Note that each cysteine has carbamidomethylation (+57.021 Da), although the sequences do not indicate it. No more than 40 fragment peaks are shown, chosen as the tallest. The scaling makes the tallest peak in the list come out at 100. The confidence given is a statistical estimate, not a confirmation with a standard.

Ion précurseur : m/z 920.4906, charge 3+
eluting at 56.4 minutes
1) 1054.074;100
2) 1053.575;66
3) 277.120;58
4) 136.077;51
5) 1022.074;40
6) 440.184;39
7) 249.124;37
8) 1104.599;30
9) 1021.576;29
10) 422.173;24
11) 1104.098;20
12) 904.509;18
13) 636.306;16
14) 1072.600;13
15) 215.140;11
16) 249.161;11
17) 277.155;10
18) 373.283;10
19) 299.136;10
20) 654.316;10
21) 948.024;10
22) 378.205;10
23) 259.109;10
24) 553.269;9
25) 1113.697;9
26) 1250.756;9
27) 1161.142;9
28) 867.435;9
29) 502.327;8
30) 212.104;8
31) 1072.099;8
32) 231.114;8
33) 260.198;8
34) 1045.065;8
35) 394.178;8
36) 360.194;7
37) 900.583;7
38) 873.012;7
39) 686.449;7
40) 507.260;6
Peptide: EFYLTPNSPAEM(ox)LHNVTLALELLK 99%
Mods: oxidation on M12
Molecular formula: C126H199N29O38S
Precursor mass error: +9.0 ppm
Share of listed intensity explained: 94%
Backbone bonds with an ion: 13 of 23
Species: Homo sapiens
Explained peaks: {"immonium Y": 136.077, "internal-PN": 212.104, "internal-LT": 215.140, "a2": 249.124, "internal-YL-CO": 249.161, "b2-H2O": 259.109, "y2": 260.198, "b2": 277.120, "internal-YL": 277.155, "internal-PNS": 299.136, "internal-YLT-H2O": 360.194, "y3": 373.283, "internal-YLT": 378.205, "b3-H2O": 422.173, "b3": 440.184, "y4": 502.327, "b4": 553.269, "b5-H2O": 636.306, "b5": 654.316, "y6": 686.449, "y8": 900.583, "y16^2": 904.509, "y17^2": 948.024, "y19-CH4SO^2": 1021.576, "y19-CH4SO^2 M+1": 1022.074, "y19-NH3^2": 1045.065, "y19^2": 1053.575, "y19^2 M+1": 1054.074, "y20-CH4SO^2": 1072.099, "y20-CH4SO^2 M+1": 1072.600, "y20^2": 1104.098, "y20^2 M+1": 1104.599, "y10": 1113.697, "y11": 1250.756}

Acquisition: Organism(s): Homo sapiens. Enzymatic digestion was performed using trypsin. Fragmentation: HCD.